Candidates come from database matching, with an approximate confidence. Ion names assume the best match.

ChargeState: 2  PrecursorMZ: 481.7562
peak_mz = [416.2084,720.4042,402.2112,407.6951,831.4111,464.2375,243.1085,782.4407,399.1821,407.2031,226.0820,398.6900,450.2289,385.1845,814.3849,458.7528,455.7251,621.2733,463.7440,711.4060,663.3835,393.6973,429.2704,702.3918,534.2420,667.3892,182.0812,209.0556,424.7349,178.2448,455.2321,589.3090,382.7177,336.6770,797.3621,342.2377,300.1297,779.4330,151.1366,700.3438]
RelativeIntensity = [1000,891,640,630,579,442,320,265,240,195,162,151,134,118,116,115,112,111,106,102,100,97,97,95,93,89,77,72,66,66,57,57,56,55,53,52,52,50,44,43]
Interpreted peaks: 416.2084: b8 2+; 720.4042: y7; 407.6951: b8-NH3 2+; 831.4111: b8; 243.1085: b2; 407.2031: b8-H2O 2+; 226.0820: b2-NH3; 814.3849: b8-NH3; 621.2733: b6; 663.3835: y6; 429.2704: y4; 702.3918: y7-H2O; 534.2420: b5; 424.7349: y8 2+; 342.2377: y3; 300.1297: b3
Likeliest peptide: NQGPHSPIL - 99%
PTMs: none
Formula: C42H67N13O13
Monoisotopic mass: 961.4981 Da
Precursor mass error: -0.3 ppm
Explained intensity: 58%
Bonds covered: 6 of 8
Protein's organism: Homo sapiens
Residues whose order the peaks leave open: P4-H5, P7-I8

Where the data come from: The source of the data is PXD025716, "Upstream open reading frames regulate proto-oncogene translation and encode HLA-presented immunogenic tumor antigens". Organism of origin: Homo sapiens. Sample conditions: material: CD34-enriched hematopoietic progenitor cells from mobilized blood; clinical group: benign (no hematological malignancy); extract: HLA class I peptides (W6/32 immunoaffinity); method: nano-LC-MS/MS, Orbitrap Fusion Lumos, CID, positive. Data were acquired on peptides that had not been treated with a protease. For these spectra the fragmentation method was CID.